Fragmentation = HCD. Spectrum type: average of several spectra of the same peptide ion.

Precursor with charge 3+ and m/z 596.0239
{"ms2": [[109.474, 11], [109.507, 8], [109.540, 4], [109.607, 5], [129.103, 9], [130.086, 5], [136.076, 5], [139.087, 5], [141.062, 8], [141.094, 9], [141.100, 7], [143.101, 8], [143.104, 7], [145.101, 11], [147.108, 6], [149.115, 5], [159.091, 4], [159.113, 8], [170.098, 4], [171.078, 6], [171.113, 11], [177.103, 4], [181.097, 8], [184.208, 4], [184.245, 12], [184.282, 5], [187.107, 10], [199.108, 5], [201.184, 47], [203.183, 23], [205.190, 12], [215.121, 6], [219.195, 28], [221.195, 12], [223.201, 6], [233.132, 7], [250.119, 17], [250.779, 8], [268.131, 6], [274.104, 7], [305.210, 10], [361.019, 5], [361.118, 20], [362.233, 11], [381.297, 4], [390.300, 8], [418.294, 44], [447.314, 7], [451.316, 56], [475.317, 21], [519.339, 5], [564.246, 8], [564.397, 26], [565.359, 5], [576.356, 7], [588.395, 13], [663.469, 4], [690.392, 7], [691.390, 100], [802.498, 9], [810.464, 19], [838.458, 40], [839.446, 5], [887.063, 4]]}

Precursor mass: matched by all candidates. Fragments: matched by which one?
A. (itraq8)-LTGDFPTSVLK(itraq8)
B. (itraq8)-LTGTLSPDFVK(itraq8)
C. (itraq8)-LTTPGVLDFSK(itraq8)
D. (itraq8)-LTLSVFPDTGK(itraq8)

A: (itraq8)-LTGDFPTSVLK(itraq8).

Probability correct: 99%
Fragment annotation: 274.104 TGD internal, 305.210 intact tag, 390.300 a1, 418.294 b1, 451.316 y1, 519.339 b2, 564.397 y2, 576.356 b3, 663.469 y3, 691.390 b4, 810.464 a5, 838.458 b5